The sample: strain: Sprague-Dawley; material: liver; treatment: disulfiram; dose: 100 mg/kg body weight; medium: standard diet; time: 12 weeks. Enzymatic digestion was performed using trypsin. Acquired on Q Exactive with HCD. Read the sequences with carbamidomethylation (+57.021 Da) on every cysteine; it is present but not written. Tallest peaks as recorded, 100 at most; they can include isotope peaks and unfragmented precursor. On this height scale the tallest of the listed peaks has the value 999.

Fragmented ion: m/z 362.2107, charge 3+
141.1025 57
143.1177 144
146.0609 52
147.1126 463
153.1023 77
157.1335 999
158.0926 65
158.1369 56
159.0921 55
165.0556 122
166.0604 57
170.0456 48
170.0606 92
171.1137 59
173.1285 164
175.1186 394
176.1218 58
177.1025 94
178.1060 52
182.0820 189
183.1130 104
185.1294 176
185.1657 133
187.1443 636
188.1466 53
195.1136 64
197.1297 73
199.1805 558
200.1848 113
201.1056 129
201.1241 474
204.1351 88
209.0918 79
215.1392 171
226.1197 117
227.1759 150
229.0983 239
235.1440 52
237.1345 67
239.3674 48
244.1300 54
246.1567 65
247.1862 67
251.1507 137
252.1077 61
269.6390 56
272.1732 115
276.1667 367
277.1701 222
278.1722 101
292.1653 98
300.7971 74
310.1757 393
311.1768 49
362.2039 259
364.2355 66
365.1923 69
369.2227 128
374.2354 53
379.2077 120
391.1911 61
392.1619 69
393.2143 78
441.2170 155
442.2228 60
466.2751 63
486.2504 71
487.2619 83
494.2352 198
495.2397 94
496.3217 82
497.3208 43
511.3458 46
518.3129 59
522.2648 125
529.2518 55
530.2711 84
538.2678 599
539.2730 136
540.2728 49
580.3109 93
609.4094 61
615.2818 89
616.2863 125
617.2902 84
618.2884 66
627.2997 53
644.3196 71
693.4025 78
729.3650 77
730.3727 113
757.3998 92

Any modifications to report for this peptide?
Yes, the following: oxidation on M7.

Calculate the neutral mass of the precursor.
The expression (m/z − 1.00728) × 3 evaluates to 1083.610 Da.

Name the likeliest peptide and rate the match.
{"TLLLNHM[Oxidation]VK": "near certain, 99%"}

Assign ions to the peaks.
147.1126 [y1], 187.1443 [a2], 188.1466 [a2 iso1], 197.1297 [b2-H2O], 215.1392 [b2], 379.2077 [y6 2+], 393.2143 [y3], 466.2751 [y4-CH4SO], 530.2711 [y4], 627.2997 [y5-NH3], 644.3196 [y5], 693.4025 [y6-CH4SO], 757.3998 [y6]

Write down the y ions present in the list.
y1, y3, y4, y5 and y6.

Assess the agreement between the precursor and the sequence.
m/z calculated: 362.2110. Resulting error: -0.7 ppm.

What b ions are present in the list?
b2.

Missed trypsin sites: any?
There are none.